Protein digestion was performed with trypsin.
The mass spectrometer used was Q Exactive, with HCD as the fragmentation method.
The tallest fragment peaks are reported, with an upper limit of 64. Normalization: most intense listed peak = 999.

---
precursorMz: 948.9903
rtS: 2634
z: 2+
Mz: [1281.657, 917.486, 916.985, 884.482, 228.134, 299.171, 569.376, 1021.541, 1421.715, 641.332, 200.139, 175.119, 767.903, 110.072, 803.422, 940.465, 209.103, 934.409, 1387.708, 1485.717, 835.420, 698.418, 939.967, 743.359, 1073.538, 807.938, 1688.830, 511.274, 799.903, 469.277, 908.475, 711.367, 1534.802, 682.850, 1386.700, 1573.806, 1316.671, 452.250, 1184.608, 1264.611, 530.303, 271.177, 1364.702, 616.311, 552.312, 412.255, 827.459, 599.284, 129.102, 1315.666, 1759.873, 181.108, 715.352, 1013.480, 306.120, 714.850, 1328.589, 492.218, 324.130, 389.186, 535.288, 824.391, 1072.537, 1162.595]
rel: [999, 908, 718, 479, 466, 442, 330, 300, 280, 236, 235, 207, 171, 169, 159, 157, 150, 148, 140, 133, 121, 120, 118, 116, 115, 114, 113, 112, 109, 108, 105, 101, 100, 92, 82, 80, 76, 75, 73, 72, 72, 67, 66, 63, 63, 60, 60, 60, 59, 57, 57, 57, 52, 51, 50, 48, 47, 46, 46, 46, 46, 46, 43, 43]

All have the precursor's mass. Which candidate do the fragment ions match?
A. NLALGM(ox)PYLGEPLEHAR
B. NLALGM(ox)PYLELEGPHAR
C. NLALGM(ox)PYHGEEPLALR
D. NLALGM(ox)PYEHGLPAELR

Pick C, NLALGM(ox)PYHGEEPLALR.

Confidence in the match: secure, 99%
Fragment ions: 110.07 = imm. H; 175.12 = y1; 200.14 = a2; 228.13 = b2; 271.18 = a3; 299.17 = b3; 306.12 = int HGE-18; 324.13 = int HGE; 389.19 = int ALGM(ox); 412.26 = b4; 452.25 = b5-17; 469.28 = b5; 511.27 = y9^2; 552.31 = b6-64; 569.38 = y5; 599.28 = b6-17; 616.31 = b6; 641.33 = y11^2; 682.85 = y12-64^2; 698.42 = y6; 714.85 = y12^2; 715.35 = y12^2+i; 743.36 = y13^2; 767.90 = y14-64^2; 799.90 = y14^2; 803.42 = y15-64^2; 827.46 = y7; 835.42 = y15^2; 884.48 = y8; 916.99 = p-64^2; 917.49 = p-64^2+i; 940.47 = p-17^2; 1013.48 = b9; 1021.54 = y9; 1184.61 = y10; 1281.66 = y11; 1328.59 = b12; 1364.70 = y12-64; 1421.72 = y13-64; 1485.72 = y13; 1534.80 = y14-64